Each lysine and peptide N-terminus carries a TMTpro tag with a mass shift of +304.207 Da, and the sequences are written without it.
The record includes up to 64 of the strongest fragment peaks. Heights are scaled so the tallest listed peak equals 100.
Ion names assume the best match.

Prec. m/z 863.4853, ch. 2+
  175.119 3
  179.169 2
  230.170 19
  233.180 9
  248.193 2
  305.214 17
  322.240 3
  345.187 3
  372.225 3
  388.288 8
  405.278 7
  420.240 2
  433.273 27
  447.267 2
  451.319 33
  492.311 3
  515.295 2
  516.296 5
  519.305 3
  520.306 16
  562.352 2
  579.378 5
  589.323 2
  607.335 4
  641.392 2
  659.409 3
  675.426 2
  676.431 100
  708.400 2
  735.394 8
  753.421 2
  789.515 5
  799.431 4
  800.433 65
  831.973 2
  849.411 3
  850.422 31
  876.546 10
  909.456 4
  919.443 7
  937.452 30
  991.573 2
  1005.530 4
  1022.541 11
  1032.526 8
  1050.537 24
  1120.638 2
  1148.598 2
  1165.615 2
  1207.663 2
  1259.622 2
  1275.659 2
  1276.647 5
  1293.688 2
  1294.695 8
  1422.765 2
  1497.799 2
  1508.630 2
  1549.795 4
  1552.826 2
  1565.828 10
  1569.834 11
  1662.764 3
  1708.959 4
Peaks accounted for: y1 +K (451.319), y2 +Q (579.378), y3 +P (676.431), y4 +L (789.515), y5 +S (876.546), y6 +D (991.573), y9 +SSQ (1293.688), b1 +Q (433.273), b2 +S (520.306), b3 +S (607.335), b4 +Q (735.394), b5 +D (850.422), b6 +S (937.452), b7 +L (1050.537), b9 +PQ (1275.659), y2-NH3 (562.352), y3-NH3 (659.409), b3-H2O (589.323), b6-H2O (919.443), b7-H2O (1032.526), a1 (405.278), a2 (492.311), a6 (909.456), a7 (1022.541), whole tag (305.214)
Best candidate: QSSQDSLPQK
Chance of being right: 0.99
Chemical formula: C61[13C]14H126N16[15N]4O25
Theoretical neutral mass: 1724.9554 Da
Precursor error: +0.4 ppm
Bond coverage: 9 of 9
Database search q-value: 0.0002
Protein: Alpha-mannosidase 2 (Man2a1, P27046)
Location: 628-637
Taxon: Mus musculus
Precursor neutral mass: 1724.956 Da

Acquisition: Source species: Mus musculus. Proteins were proteolysed with trypsin. Instrument of acquisition: Orbitrap Fusion Lumos.